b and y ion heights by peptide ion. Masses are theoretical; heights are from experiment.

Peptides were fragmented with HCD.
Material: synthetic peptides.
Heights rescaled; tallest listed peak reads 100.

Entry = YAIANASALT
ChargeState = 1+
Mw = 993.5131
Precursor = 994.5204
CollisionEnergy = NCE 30
mz  Height  assignment
235.108  100  b2
348.192  85  b3
419.229  53  b4
533.272  52  b5
604.309  96  b6
691.341  37  b7
762.378  42  b8
875.462  21  b9

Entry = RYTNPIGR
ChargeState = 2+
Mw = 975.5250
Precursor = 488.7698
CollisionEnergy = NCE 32
mz  Height  assignment
175.119  67  y1
232.140  10  y2
316.661  8  b5++
320.172  4  b2
421.219  8  b3
442.277  29  y4
535.262  100  b4
556.320  10  y5
657.368  31  y6
745.399  23  b6
802.421  29  b7
820.431  69  y7

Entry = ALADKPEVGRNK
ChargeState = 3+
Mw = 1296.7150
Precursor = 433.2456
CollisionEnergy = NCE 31
mz  Height  assignment
147.113  8  y1
185.128  25  b2
261.156  1  y2
287.177  2  y5++
400.225  23  y7++
464.272  42  y8++
474.278  12  y4
521.786  17  y9++
557.304  96  y10++
573.347  11  y5
613.846  15  y11++
702.389  9  y6
799.442  100  y7
927.537  1  y8

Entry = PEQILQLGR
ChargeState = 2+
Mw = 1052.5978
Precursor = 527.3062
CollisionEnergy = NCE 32
mz  Height  assignment
175.119  5  y1
227.103  53  b2
232.140  12  y2
345.224  17  y3
355.161  62  b3
468.245  16  b4
473.283  32  y4
581.329  5  b5
586.367  77  y5
699.451  59  y6
709.388  1  b6
827.510  100  y7
956.552  56  y8

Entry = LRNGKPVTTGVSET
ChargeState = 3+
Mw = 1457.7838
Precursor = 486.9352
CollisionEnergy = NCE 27
mz  Height  assignment
120.066  100  y1
249.108  5  y2
270.192  4  b2
285.180  5  b5++
333.706  6  b6++
336.140  3  y3
383.240  15  b7++
384.235  3  b3
433.764  6  b8++
441.257  8  b4
484.288  7  b9++
512.799  25  b10++
562.333  48  b11++
569.352  32  b5
605.849  42  b12++
670.370  57  b13++
765.473  8  b7
866.521  3  b8
1024.590  1  b10

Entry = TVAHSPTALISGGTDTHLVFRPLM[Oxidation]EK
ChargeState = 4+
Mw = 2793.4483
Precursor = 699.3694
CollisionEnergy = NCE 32
mz  Height  assignment
147.113  12  y1
201.123  21  b2
272.160  2  b3
276.155  3  y2
297.156  4  b6++
347.680  2  b7++
383.198  13  b8++
409.219  7  b4
423.191  4  y3
439.740  16  b9++
496.251  26  b5
534.948  1  y13+++
539.798  3  b11++
553.956  4  y14+++
572.963  5  y15+++
587.304  2  b18+++
593.304  3  b6
601.973  16  y16+++
633.328  11  y5
639.668  2  y17+++
643.358  9  y10++
677.363  2  y18+++
693.882  13  y11++
721.383  4  b21+++
751.395  13  y12++
755.381  5  b16++
765.389  66  b8
789.429  8  y6
791.429  2  b23+++
801.919  5  y13++
830.430  17  y14++
840.441  3  b24+++
858.941  43  y15++
878.473  78  b9
883.455  2  b25+++
902.457  100  y16++
936.497  12  y7
958.999  16  y17++
991.557  5  b10
1015.541  4  y18++
1035.566  13  y8
1148.650  8  y9
1285.708  3  y10

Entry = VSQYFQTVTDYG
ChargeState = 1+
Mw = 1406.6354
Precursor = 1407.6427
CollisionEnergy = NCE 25
mz  Height  assignment
239.103  1  y2
315.166  13  b3
455.177  4  y4
478.230  25  b4
554.246  4  y5
625.298  43  b5
655.293  12  y6
753.357  75  b6
783.352  33  y7
854.404  90  b7
930.420  16  y8
953.473  100  b8
1054.520  28  b9
1093.484  6  y9
1169.547  57  b10
1221.542  6  y10
1332.611  45  b11